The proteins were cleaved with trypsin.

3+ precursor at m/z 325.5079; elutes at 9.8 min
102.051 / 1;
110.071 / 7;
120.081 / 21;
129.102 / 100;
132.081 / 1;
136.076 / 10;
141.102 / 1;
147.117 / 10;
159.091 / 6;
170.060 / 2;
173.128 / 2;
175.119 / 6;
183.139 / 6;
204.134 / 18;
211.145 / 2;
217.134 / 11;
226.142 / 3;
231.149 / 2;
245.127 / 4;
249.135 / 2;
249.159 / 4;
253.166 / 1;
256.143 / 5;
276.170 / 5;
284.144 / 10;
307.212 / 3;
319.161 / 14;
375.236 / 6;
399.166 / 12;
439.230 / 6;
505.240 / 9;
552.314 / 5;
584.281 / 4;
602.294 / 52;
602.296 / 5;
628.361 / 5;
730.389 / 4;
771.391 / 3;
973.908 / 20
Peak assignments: immonium F = 120.08, y1-H2O = 129.10, immonium W = 159.09, y2 = 204.13, a2 = 217.13, b2 = 245.13, y3 = 319.16, int(PWD) = 399.17, y7++ = 439.23, y4 = 505.24, y5-H2O = 584.28, y5 = 602.29, y6 = 730.39
Peptide: PFKPWDGK (prob. 99%)
PTMs: none
Elemental formula: C48H67N11O11
Calculated mass: 973.5022 Da
Intensity explained: 67%
Cleavages seen: 6 of 7
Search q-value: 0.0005
Precursor neutral mass: 973.502 Da
Peptide ends: one end was not made by the enzyme
Order taken from the database: G7-K8